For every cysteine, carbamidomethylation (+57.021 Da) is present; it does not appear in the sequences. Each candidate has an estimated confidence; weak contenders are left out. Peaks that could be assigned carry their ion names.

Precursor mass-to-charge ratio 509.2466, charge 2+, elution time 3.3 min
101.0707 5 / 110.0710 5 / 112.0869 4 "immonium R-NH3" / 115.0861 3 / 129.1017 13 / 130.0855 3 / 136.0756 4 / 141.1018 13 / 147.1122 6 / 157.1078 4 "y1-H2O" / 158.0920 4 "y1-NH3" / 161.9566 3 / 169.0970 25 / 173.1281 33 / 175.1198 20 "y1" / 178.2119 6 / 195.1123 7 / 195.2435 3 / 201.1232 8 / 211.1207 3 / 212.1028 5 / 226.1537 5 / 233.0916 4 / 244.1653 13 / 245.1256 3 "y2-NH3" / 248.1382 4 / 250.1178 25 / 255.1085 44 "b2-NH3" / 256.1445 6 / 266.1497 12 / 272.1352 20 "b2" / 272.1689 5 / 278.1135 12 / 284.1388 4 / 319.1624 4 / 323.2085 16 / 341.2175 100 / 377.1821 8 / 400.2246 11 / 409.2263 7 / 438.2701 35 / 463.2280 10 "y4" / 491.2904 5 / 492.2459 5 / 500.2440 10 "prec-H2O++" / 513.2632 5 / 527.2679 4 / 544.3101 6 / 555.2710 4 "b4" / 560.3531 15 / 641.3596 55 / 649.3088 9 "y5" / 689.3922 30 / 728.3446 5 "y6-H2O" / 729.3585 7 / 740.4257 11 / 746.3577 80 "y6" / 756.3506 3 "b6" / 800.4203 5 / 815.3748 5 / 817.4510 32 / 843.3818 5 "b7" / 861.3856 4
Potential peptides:
#1 DRPWSNSR | 98%
Molecular formula: C42H64N16O14
Theoretical neutral mass: 1016.4788 Da
Error: -0.1 ppm
Share of listed intensity explained: 27%
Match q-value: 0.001
Precursor neutral mass: 1016.479 Da

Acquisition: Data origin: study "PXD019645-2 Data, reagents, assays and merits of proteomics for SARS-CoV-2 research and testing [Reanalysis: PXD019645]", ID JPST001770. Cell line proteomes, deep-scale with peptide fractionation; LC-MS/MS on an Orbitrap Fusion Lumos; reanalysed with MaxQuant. The peptides result from digestion with trypsin. Acquired on Orbitrap Fusion Lumos.